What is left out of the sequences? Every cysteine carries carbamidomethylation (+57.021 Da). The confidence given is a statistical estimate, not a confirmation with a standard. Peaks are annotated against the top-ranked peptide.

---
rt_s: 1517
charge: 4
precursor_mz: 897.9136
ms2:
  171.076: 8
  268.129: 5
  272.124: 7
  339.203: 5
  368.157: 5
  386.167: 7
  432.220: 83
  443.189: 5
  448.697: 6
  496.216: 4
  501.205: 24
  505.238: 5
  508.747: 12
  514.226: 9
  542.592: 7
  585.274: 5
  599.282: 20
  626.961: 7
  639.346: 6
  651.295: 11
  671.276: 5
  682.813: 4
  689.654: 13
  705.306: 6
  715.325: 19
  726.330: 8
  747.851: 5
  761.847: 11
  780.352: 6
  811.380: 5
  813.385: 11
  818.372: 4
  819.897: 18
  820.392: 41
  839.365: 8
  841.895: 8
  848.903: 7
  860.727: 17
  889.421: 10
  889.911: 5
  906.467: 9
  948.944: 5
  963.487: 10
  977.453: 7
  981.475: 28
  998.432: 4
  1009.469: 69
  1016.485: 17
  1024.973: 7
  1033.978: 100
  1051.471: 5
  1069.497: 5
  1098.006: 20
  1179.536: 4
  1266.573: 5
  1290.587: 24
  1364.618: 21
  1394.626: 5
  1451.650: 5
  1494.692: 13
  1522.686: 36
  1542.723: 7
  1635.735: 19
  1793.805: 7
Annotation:
432.22: y4
1016.49: y10
508.75: y10²⁺
651.30: y13²⁺
715.33: y15²⁺
813.39: y17²⁺
542.59: y17³⁺
841.90: y18²⁺
599.28: y19³⁺
948.94: y20²⁺
977.45: y21²⁺
1033.98: y22²⁺
689.65: y22³⁺
1069.50: y23²⁺
1098.01: y24²⁺
1290.59: y28²⁺
860.73: y28³⁺
501.21: b5
671.28: b7
839.37: b9
448.70: b10²⁺
1009.47: b11
505.24: b11²⁺
1179.54: b13
1266.57: b14
1394.63: b15
1451.65: b16
726.33: b16²⁺
1522.69: b17
761.85: b17²⁺
1635.74: b18
818.37: b18²⁺
1793.81: b20
889.42: y19-H2O²⁺
889.91: y19-NH3²⁺
1024.97: y22-H2O²⁺
981.48: a11
1494.69: a17
171.08: internal P(ox)G
268.13: internal P(ox)GP
272.12: internal P(ox)GT
339.20: internal PAGL
386.17: internal P(ox)GSQ
443.19: internal P(ox)GSQG
514.23: internal P(ox)GSQGA
Possible sequences:
1. GDRGDP(ox)GPAGLP(ox)GSQGAP(ox)GTP(ox)GPVGAP(ox)GDAGQRGDP(ox)GSR, 70%
Observed mass: 3587.625 Da

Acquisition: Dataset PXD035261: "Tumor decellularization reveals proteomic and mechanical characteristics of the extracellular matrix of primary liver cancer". The sample was prepared from Homo sapiens. Proteolysis: trypsin. Fragmentation: HCD; instrument: Orbitrap Fusion Lumos.